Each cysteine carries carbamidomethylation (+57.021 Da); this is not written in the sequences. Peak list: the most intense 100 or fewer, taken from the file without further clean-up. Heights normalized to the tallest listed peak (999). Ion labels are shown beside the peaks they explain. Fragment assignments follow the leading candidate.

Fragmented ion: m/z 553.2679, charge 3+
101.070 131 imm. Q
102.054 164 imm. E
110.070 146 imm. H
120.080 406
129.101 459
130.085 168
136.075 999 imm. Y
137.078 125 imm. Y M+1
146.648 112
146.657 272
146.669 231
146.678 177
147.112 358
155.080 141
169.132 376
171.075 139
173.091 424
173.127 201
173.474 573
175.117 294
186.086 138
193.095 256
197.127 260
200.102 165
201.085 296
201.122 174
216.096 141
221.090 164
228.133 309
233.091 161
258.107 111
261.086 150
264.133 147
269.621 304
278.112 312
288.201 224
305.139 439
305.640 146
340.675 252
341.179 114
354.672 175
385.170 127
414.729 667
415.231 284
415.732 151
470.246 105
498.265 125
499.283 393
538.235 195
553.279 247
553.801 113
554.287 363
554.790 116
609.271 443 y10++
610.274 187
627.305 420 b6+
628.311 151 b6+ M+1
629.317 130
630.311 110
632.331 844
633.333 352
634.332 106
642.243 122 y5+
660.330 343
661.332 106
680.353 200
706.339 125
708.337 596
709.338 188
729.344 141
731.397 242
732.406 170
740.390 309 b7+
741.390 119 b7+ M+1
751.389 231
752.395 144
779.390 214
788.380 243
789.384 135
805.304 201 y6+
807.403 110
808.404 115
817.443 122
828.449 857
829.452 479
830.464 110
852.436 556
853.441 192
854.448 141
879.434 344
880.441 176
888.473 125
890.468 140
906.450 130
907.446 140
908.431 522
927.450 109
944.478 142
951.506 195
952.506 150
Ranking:
#1 KNPTADILYNHQED (very strong, 99%)
Formula: C71H108N20O26
Calculated monoisotopic mass: 1656.7744 Da
Precursor mass error: +4.5 ppm
Matched intensity: 14%
Cleavages seen: 5 of 13
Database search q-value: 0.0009
Residues the ladder does not order: K1-T4, A5-D6, N10-D14

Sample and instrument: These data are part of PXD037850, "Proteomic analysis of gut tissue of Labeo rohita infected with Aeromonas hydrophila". The sample comes from Labeo rohita. Sample conditions: material: intestine tissue; treatment: vehicle (PBS injection); time: 48 hours post infection. The peptides result from digestion with trypsin. For these measurements the instrument was Orbitrap Fusion and fragmentation was done by HCD.